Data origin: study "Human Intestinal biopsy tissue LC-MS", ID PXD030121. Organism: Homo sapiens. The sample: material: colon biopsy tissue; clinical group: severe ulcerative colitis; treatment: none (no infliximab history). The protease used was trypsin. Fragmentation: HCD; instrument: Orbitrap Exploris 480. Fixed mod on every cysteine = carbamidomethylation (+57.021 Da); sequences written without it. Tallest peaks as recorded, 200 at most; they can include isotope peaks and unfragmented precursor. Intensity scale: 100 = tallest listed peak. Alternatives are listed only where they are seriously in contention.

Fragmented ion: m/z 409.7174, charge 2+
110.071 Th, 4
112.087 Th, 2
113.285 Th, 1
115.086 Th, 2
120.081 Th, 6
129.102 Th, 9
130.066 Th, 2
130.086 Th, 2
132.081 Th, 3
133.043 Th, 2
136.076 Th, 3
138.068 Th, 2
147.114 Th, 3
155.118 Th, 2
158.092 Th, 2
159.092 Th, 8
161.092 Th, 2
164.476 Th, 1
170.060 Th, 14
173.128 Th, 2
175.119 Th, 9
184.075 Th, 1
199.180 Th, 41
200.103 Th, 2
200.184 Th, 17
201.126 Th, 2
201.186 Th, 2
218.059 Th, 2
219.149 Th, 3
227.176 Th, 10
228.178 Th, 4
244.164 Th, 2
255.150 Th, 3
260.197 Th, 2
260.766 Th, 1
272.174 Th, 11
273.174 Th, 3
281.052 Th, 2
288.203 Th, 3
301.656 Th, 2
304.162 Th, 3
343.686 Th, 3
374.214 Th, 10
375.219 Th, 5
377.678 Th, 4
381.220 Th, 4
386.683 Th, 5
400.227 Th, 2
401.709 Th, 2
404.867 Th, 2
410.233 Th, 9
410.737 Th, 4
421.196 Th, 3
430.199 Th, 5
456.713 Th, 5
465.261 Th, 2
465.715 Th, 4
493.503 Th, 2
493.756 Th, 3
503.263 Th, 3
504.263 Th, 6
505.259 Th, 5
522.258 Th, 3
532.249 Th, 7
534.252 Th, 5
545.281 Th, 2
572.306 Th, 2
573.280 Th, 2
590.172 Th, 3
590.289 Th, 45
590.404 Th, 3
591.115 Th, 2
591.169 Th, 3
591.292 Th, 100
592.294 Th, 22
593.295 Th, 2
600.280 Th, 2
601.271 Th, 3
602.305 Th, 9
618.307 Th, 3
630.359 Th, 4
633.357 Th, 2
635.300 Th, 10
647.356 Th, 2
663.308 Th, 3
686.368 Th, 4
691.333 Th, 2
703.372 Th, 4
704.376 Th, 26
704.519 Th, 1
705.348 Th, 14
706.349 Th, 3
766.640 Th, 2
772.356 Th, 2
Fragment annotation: 705.348 is y6, 129.102 is y1-H2O, 504.263 is y4, 430.199 is b4, 618.307 is y5, 147.114 is y1, 706.349 is y6 isotope, 173.128 is a2, 201.126 is b2, 130.086 is y1-NH3, 260.197 is y2
Putative IDs:
1. LSNDEIK: 0.50
2. LSQDDIK: 0.40
Observed mass: 817.420 Da